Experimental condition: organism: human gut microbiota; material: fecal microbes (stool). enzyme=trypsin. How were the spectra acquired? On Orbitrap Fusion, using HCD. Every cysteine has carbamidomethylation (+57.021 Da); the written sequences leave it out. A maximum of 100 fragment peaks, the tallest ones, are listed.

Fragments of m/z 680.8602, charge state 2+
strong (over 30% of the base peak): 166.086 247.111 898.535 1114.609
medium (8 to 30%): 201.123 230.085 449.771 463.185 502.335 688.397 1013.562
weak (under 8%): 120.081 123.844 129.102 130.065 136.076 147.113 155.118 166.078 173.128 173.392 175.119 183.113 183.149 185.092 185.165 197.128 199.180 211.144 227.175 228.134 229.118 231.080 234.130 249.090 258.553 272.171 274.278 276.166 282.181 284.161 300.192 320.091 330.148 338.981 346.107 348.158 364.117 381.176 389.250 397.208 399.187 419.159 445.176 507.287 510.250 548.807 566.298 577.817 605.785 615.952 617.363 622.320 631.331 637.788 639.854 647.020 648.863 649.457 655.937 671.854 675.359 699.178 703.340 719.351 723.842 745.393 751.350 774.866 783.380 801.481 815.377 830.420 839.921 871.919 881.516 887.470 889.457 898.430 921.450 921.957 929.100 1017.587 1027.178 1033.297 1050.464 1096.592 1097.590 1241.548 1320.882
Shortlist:
  VM(+15.99)TDPIADLLTR, probability 99%
Monoisotopic mass: 1359.7068 Da; Mass error: -0.7 ppm; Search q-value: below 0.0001; Neutral mass: 1359.706 Da
What each peak is:
898.535  y8
1114.609  y10
247.111  b2
1013.562  y9
688.397  y6
502.335  y4
463.185  b4
449.771  y8 2+
201.123  int(DL-CO)
348.158  b3
364.117  int(M(+15.99)TD)
648.863  prec-CH4SO 2+
249.090  int(M(+15.99)T)
617.363  y5
183.113  b2-CH4SO
175.119  y1
801.481  y7
445.176  b4-H2O
276.166  y2
399.187  b4-CH4SO
622.320  y11-H2O 2+
389.250  y3
330.148  b3-H2O
346.107  int(M(+15.99)TD-H2O)
284.161  b3-CH4SO
881.516  y8-NH3
548.807  y10-H2O 2+
183.149  int(PI-CO)
397.208  int(DPIA)
671.854  prec-H2O 2+
631.331  y11 2+
199.180  int(LL-CO)
282.181  int(PIA)
211.144  int(PI)
227.175  int(LL)
231.080  int(M(+15.99)T-H2O)
1097.590  y10-NH3
229.118  int(DL)
1096.592  y10-H2O
507.287  y9 2+